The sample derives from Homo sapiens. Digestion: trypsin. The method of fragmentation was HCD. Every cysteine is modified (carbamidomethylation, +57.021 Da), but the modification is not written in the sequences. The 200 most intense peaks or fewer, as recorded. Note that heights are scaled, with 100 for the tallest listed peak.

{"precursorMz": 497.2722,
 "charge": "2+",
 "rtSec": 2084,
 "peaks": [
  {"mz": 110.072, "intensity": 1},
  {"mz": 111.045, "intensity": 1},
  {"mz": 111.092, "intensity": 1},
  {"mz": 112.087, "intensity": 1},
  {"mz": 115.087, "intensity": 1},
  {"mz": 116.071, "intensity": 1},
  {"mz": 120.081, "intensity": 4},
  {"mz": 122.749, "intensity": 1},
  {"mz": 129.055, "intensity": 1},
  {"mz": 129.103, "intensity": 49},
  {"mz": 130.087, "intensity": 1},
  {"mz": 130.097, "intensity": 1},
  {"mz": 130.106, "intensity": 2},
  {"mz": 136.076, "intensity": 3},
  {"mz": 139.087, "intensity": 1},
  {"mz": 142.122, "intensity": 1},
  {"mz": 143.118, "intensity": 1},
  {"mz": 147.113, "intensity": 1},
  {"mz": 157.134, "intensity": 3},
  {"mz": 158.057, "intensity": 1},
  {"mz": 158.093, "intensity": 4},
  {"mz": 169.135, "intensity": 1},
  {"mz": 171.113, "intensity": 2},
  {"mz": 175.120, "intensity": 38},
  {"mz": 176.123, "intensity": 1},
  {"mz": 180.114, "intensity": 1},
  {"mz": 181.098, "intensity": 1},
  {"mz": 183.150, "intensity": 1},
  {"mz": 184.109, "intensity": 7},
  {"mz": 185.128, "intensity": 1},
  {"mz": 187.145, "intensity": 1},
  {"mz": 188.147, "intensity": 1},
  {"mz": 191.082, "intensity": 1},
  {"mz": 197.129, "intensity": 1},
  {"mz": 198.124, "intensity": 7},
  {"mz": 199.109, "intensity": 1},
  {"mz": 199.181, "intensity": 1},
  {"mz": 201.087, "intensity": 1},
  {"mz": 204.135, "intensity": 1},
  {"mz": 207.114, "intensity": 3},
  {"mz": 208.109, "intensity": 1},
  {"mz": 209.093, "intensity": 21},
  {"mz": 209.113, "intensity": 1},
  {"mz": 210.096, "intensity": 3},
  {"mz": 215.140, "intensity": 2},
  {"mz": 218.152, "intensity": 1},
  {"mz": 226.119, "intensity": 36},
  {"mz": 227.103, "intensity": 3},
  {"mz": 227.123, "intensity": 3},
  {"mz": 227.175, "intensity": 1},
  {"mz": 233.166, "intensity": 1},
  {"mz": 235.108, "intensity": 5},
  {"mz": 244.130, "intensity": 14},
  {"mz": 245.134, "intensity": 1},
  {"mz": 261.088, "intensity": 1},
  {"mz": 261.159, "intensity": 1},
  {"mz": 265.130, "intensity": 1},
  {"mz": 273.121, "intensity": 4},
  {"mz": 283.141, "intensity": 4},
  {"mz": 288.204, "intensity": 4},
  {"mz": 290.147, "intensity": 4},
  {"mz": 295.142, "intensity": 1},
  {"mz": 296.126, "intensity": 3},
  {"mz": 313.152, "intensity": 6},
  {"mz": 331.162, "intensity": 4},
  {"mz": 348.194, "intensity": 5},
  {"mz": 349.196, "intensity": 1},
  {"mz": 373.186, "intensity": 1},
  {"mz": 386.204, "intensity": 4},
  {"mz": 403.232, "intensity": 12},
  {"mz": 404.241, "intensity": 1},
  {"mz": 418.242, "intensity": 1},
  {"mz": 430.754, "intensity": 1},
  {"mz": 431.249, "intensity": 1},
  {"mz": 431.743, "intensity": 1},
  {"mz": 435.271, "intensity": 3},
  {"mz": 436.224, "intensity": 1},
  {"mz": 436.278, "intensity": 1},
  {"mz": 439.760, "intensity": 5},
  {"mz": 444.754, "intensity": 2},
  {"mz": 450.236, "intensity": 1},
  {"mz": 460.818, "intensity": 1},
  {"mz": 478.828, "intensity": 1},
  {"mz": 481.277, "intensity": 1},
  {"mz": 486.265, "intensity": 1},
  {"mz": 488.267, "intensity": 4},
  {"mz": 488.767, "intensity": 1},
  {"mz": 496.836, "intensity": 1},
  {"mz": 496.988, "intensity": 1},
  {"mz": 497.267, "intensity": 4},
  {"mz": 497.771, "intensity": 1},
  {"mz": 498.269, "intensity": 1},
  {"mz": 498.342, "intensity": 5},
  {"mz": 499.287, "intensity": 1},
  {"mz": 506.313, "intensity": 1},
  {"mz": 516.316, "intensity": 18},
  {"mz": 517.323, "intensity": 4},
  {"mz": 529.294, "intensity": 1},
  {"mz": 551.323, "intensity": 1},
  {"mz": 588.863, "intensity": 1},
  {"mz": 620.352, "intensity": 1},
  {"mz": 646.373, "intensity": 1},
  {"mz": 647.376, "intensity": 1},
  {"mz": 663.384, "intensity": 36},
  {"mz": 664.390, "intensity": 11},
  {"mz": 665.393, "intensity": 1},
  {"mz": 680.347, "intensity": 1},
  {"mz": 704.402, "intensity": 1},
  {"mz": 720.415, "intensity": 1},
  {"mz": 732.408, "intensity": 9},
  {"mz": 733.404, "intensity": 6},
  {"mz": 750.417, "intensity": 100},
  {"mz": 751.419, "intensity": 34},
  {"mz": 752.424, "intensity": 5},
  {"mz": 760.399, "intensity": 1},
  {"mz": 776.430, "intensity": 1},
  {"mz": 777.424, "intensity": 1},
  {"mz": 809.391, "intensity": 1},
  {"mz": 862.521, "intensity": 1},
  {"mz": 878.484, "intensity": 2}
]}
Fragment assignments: {"112.09": "R-NH3 immonium", "120.08": "F immonium", "158.09": "y1-NH3", "175.12": "y1", "176.12": "y1 isotope", "199.18": "int(LL-CO)", "207.11": "int(SF-CO)", "226.12": "b2-H2O", "227.10": "b2-NH3", "227.12": "b2-H2O isotope", "227.18": "int(LL)", "233.17": "int(FL-CO)", "235.11": "int(SF)", "244.13": "b2", "245.13": "b2 isotope", "261.16": "int(FL)", "273.12": "y2-NH3", "290.15": "y2", "313.15": "b3-H2O", "331.16": "b3", "348.19": "int(SFL)", "349.20": "int(SFL) isotope", "386.20": "y3-NH3", "403.23": "y3", "430.75": "y7-H2O^2", "431.25": "y7-NH3^2", "439.76": "y7^2", "488.27": "p-H2O^2", "488.77": "p-H2O^2 isotope", "499.29": "y4-NH3", "516.32": "y4", "517.32": "y4 isotope", "663.38": "y5", "664.39": "y5 isotope", "665.39": "y5 2nd isotope", "704.40": "b6", "732.41": "y6-H2O", "750.42": "y6", "751.42": "y6 isotope", "752.42": "y6 2nd isotope"}
Peptide call: DKSFLLDR [secure, 99%]
Chemical formula: C44H72N12O14
Calculated mass: 992.5291 Da
Intensity explained: 68%
Protein match: INO80 complex subunit E (INO80E, Q8NBZ0)